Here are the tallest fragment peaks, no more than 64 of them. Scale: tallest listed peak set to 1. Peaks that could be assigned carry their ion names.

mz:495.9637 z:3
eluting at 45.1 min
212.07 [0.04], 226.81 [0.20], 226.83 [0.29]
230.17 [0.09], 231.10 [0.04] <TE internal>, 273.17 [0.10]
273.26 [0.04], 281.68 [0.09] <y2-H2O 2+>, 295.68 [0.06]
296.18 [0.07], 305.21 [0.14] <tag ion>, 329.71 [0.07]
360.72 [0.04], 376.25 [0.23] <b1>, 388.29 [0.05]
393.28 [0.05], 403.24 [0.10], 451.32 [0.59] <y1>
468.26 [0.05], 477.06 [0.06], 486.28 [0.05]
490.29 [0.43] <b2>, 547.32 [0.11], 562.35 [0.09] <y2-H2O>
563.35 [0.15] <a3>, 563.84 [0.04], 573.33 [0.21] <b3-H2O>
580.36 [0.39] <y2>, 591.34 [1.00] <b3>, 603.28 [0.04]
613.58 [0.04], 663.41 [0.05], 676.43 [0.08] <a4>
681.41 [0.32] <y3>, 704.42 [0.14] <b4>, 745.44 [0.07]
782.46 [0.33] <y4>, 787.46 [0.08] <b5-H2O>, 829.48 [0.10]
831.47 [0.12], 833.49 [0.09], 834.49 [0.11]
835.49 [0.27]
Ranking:
* (+304.21)-ANTITTEK(+304.21) (99%)
Mods: a TMTpro tag on the N-terminus and a TMTpro tag on K8; Molecular formula: C52[13C]14H114N12[15N]4O21; Mass error: -0.2 ppm; Bond coverage: 7 of 7; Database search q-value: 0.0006; Source protein: D-alanyl-D-alanine carboxypeptidase (Bd3459, Q6MHT0); Protein positions: 438-445

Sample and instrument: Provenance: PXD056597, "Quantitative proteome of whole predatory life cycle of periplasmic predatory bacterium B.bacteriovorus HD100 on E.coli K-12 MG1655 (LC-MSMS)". The biological source of the sample is Bdellovibrio bacteriovorus HD100. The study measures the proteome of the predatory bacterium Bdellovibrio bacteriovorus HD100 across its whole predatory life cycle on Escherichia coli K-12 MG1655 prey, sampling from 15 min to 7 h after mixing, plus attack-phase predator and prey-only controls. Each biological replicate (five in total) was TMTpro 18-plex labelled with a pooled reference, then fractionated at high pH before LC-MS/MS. Conditions of this sample: strain: HD100 and K-12 MG1655; material: cell pellet; genotype: wild type; medium: Ca/HEPES buffer. The protein sample was treated with trypsin for digestion. The spectra were recorded on Orbitrap Fusion Lumos.